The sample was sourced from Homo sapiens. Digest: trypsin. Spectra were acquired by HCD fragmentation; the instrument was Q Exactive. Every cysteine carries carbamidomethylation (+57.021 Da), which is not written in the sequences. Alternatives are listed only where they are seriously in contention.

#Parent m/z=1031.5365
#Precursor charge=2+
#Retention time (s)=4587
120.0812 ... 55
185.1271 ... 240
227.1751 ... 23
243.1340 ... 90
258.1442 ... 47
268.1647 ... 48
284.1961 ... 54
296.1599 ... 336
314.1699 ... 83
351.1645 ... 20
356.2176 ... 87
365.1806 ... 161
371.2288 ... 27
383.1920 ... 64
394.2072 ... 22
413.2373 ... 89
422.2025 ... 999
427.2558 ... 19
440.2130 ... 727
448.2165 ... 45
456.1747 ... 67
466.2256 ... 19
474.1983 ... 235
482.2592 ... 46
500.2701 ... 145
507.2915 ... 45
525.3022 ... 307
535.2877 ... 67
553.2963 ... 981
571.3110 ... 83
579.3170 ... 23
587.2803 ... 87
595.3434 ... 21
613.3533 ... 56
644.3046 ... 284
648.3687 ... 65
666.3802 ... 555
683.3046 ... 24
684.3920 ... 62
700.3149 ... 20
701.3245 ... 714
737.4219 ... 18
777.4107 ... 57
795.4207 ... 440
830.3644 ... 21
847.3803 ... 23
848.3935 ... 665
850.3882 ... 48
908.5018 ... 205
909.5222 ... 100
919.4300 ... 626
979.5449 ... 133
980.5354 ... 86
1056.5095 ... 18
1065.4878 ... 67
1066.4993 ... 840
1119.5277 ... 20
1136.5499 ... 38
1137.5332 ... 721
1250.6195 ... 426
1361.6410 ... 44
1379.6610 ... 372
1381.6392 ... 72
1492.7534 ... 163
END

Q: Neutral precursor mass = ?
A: A neutral mass of 2061.058 Da follows from (m/z − 1.00728) × 2.

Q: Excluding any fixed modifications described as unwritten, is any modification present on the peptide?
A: Yes, it has a heavy SILAC label on R19.

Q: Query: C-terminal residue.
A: R, that is, arginine.

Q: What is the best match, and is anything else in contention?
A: QLASGLLELAFAFGGLCER(+10)
Certainty: very high

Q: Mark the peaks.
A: 120.08 immonium F; 185.13 y1; 227.18 LL internal; 243.13 LE internal; 258.14 SGL internal; 284.20 GLL internal; 296.16 b3-NH3; 314.17 y2; 356.22 LLE internal; 371.23 SGLL internal; 383.19 b4-NH3; 413.24 GLLE internal; 427.26 LELA internal; 440.21 b5-NH3; 474.20 y3; 553.30 b6-NH3; 587.28 y4; 644.30 y5; 666.38 b7-NH3; 701.32 y6; 795.42 b8-NH3; 848.39 y7; 908.50 b9-NH3; 919.43 y8; 979.54 b10-NH3; 1066.50 y9; 1119.53 y10-H2O; 1137.53 y10; 1250.62 y11; 1361.64 y12-H2O; 1379.66 y12; 1492.75 y13

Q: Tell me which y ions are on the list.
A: y1, y2, y3, y4, y5, y6, y7, y8, y9, y10, y11, y12 and y13.